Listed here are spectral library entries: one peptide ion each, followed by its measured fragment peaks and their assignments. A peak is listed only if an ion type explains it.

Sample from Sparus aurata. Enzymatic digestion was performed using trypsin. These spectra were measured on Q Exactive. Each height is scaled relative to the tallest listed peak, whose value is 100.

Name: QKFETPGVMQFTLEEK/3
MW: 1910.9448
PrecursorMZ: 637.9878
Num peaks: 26
147.112 58 y1
239.149 12 b2-18
240.133 23 b2-17
254.148 24 PGV internal
258.144 30 y2-18
276.154 33 y2
387.183 27 y3-18
405.195 22 y3
435.228 13 b8-18^2+
438.724 12 y7-18^2+
518.279 32 y4
616.304 11 b5-18
617.284 11 b5-17
619.326 48 y5
634.316 12 b5
639.818 12 y11^2+
766.393 100 y6
770.379 19 b7-18
771.369 16 b7-17
788.388 28 b7
869.449 27 b8-18
870.439 26 b8-17
877.426 47 y7-17
887.461 46 b8
894.452 52 y7
1025.491 54 y8
ID confidence: 99%

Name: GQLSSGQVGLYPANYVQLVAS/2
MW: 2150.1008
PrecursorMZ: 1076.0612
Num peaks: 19
169.060 18 b2-17
186.087 82 b2
258.144 17 y3-18
299.170 36 b3
386.202 25 b4
473.234 16 b5
658.313 31 b7
740.351 18 b8-17
757.382 56 b8
909.476 29 b10-18
910.468 18 b10-17
927.487 65 b10
1062.559 25 a11
1072.545 32 b11-18
1073.532 38 b11-17
1090.550 100 b11
1372.685 37 b14
1535.751 19 b15
1634.820 18 b16
ID confidence: 99%

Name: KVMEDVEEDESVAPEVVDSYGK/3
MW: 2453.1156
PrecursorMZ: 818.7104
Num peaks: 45
169.096 7 AP internal
187.107 6 y2-17
199.107 10 PE-28 internal
201.123 4 VE-28 internal
204.133 8 y2
227.065 4 ED-18 internal
227.102 27 PE internal
229.117 6 VE internal
231.096 4 EE-28 internal
241.081 4 EE-18 internal
245.076 10 ED internal
258.143 5 SVA internal
259.091 6 EE internal
298.138 4 APE internal
326.169 16 PEV internal
356.107 5 EED-18 internal
367.196 5 y3
374.117 4 EED internal
397.206 6 VAPE internal
425.237 5 PEVV internal
454.228 18 y4
488.251 4 b4
497.246 37 y9^2+
532.764 6 y10^2+
538.229 5 b9^2+
540.265 7 PEVVD internal
569.254 18 y5
603.283 6 b5
627.298 3 PEVVDS internal
637.264 7 b11-18^2+
668.321 18 y6
702.347 13 b6
767.390 20 y7
831.387 14 b7
896.431 12 y8
960.428 15 b8
993.484 100 y9
1064.520 34 y10
1075.455 18 b9
1163.589 5 y11
1204.497 9 b10
1273.520 36 b11-18
1291.531 22 b11
1390.599 5 b12
1461.633 7 b13
ID confidence: 99%